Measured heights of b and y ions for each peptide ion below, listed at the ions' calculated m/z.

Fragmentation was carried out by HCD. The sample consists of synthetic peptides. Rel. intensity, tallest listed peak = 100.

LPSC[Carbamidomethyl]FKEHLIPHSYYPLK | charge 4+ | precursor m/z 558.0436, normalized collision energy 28
m/z 706.028, intensità 100 = y17^3
m/z 502.764, intensità 53 = y8^2
m/z 673.677, intensità 53 = y16^3
m/z 556.781, intensità 35 = b9^2
m/z 1004.520, intensità 35 = y8
m/z 147.113, intensità 24 = y1
m/z 770.408, intensità 24 = y6
m/z 500.239, intensità 18 = b8^2
m/z 211.144, intensità 16 = b2
m/z 357.250, intensità 14 = y3
m/z 644.666, intensità 12 = y15^3
m/z 936.959, intensità 12 = b15^2
m/z 1112.556, intensità 12 = b9
m/z 730.379, intensità 10 = b12^2
m/z 487.255, intensità 8 = b12^3
m/z 520.313, intensità 8 = y4
m/z 559.306, intensità 8 = y9^2
m/z 624.975, intensità 8 = b15^3
m/z 683.376, intensità 8 = y5
m/z 454.237, intensità 6 = y7^2
m/z 516.266, intensità 6 = b13^3
m/z 684.377, intensità 6 = y11^2
m/z 985.485, intensità 6 = b16^2
m/z 661.850, intensità 4 = b11^2
m/z 748.898, intensità 4 = y12^2
m/z 907.467, intensità 4 = y7
m/z 260.197, intensità 2 = y2
m/z 570.620, intensità 2 = b14^3

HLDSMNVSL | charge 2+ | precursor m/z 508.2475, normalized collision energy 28
m/z 698.293, intensità 100 = b6
m/z 219.134, intensità 64 = y2
m/z 797.361, intensità 51 = b7
m/z 132.102, intensità 33 = y1
m/z 584.250, intensità 17 = b5
m/z 884.393, intensità 12 = b8
m/z 251.150, intensità 9 = b2
m/z 349.650, intensità 9 = b6^2
m/z 453.209, intensità 9 = b4
m/z 110.071, intensità 7 = imm(H)
m/z 442.700, intensità 7 = b8^2
m/z 399.184, intensità 4 = b7^2
m/z 292.628, intensità 3 = b5^2
m/z 366.177, intensità 3 = b3
m/z 318.202, intensità 2 = y3

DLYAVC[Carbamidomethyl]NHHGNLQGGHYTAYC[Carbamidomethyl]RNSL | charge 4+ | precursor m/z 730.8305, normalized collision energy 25
m/z 898.068, intensità 100 = y23^3
m/z 843.714, intensità 88 = y22^3
m/z 820.034, intensità 52 = y21^3
m/z 820.386, intensità 47 = y14^2
m/z 787.012, intensità 33 = y20^3
m/z 229.118, intensità 28 = b2
m/z 392.182, intensità 17 = b3
m/z 463.219, intensità 11 = b4
m/z 984.457, intensità 11 = y8
m/z 883.409, intensità 10 = y7
m/z 679.971, intensità 8 = b18^3
m/z 905.918, intensità 8 = y16^2
m/z 812.372, intensità 7 = y6
m/z 591.934, intensità 6 = b16^3
m/z 887.397, intensità 6 = b16^2
m/z 641.275, intensità 5 = b11^2
m/z 649.309, intensità 5 = y5
m/z 733.668, intensità 5 = y19^3
m/z 695.654, intensità 4 = y18^3
m/z 1147.520, intensità 4 = y9
m/z 110.071, intensità 2 = imm(H)
m/z 562.287, intensità 2 = b5
m/z 574.264, intensità 2 = y9^2
m/z 642.793, intensità 2 = y10^2
m/z 646.288, intensità 2 = b17^3
m/z 699.815, intensità 2 = y12^2
m/z 763.844, intensità 2 = y13^2
m/z 132.102, intensità 1 = y1

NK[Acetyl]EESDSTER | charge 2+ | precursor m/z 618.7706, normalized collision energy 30
m/z 952.385, intensità 100 = y8
m/z 285.156, intensità 68 = b2
m/z 823.343, intensità 56 = y7
m/z 694.300, intensità 28 = y6
m/z 414.198, intensità 17 = b3
m/z 492.241, intensità 15 = y4
m/z 561.749, intensità 12 = y9^2
m/z 607.268, intensità 10 = y5
m/z 175.119, intensità 6 = y1
m/z 304.162, intensità 4 = y2
m/z 405.209, intensità 4 = y3
m/z 543.241, intensità 3 = b4
m/z 1122.491, intensità 1 = y9

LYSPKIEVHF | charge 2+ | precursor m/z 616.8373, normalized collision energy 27
m/z 478.764, intensità 100 = y8^2
m/z 166.086, intensità 84 = y1
m/z 956.520, intensità 50 = y8
m/z 869.488, intensità 46 = y7
m/z 277.155, intensità 39 = b2
m/z 435.248, intensità 34 = y7^2
m/z 930.529, intensità 27 = b8
m/z 303.145, intensità 25 = y2
m/z 534.298, intensità 25 = b9^2
m/z 364.187, intensità 21 = b3
m/z 560.295, intensità 18 = y9^2
m/z 831.461, intensità 12 = b7
m/z 1119.583, intensità 12 = y9
m/z 531.256, intensità 9 = y4

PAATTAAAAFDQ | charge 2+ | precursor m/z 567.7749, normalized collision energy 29
m/z 147.076, intensità 100 = y1
m/z 262.103, intensità 51 = y2
m/z 655.341, intensità 14 = b8
m/z 726.378, intensità 13 = b9
m/z 584.304, intensità 11 = b7
m/z 409.172, intensità 10 = y3
m/z 341.182, intensità 7 = b4
m/z 480.209, intensità 7 = y4
m/z 513.267, intensità 7 = b6
m/z 240.134, intensità 6 = b3
m/z 442.230, intensità 4 = b5
m/z 551.246, intensità 3 = y5
m/z 169.097, intensità 2 = b2
m/z 873.446, intensità 2 = b10

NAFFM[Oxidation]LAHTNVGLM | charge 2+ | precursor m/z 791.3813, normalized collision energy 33
m/z 333.156, intensità 100 = b3
m/z 150.058, intensità 71 = y1
m/z 186.087, intensità 60 = b2
m/z 1319.620, intensità 40 = b12
m/z 263.142, intensità 30 = y2
m/z 1163.530, intensità 28 = b10
m/z 1049.487, intensità 21 = b9
m/z 771.382, intensità 20 = y7
m/z 582.269, intensità 18 = b10^2
m/z 1102.538, intensità 18 = y10
m/z 1262.599, intensità 14 = b11
m/z 480.224, intensità 13 = b4
m/z 525.247, intensità 13 = b9^2
m/z 842.419, intensità 12 = y8
m/z 1249.607, intensità 11 = y11
m/z 660.314, intensità 10 = b12^2
m/z 948.440, intensità 10 = b8
m/z 955.503, intensità 9 = y9
m/z 631.803, intensità 8 = b11^2
m/z 320.164, intensità 7 = y3
m/z 478.255, intensità 7 = y9^2
m/z 419.232, intensità 5 = y4

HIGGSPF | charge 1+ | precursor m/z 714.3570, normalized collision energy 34
m/z 251.150, intensità 100 = b2
m/z 452.225, intensità 58 = b5
m/z 263.139, intensità 50 = y2
m/z 365.193, intensità 14 = b4
m/z 308.172, intensità 9 = b3
m/z 577.298, intensità 6 = y6
m/z 350.171, intensità 4 = y3
m/z 407.193, intensità 4 = y4
m/z 549.278, intensità 3 = b6
m/z 464.214, intensità 2 = y5